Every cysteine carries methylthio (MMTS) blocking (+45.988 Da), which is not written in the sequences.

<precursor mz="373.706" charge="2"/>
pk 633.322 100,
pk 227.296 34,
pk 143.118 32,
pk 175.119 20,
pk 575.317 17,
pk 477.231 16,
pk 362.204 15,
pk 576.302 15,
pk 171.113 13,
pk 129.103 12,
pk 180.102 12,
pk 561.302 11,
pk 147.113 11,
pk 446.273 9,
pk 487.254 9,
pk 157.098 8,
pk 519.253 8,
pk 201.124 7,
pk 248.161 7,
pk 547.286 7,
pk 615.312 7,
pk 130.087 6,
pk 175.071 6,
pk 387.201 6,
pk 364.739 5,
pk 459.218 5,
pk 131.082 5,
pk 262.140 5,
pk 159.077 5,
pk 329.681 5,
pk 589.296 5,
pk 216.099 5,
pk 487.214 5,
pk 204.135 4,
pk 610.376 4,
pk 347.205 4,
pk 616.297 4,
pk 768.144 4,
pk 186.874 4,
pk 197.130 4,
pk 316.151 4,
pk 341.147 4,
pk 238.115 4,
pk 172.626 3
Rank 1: IGVDNTK
Estimated confidence: 99%
Modified residues: none; Chemical formula: C31H55N9O12; Matched intensity: 54%; Bonds covered: 6 of 6; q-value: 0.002
Fragment annotation:
mz,ion
129.103,y1-H2O
130.087,y1-NH3
143.118,a2
147.113,y1
157.098,GV internal
171.113,b2
216.099,NT internal
248.161,y2
362.204,y3
459.218,y4-H2O
477.231,y4
576.302,y5
615.312,y6-H2O
616.297,y6-NH3
633.322,y6

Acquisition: This one is from Arabidopsis thaliana. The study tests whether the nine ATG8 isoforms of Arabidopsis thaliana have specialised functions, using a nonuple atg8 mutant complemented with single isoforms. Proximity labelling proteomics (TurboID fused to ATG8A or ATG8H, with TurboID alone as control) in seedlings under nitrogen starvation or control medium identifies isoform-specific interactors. Sample details: strain: Col-0; material: seedlings, 7-day-old; extract: streptavidin pull-down of biotinylated proteins, on-bead trypsin digest. Digestion enzyme: trypsin. Spectra were recorded on Orbitrap Exploris 480 using HCD fragmentation.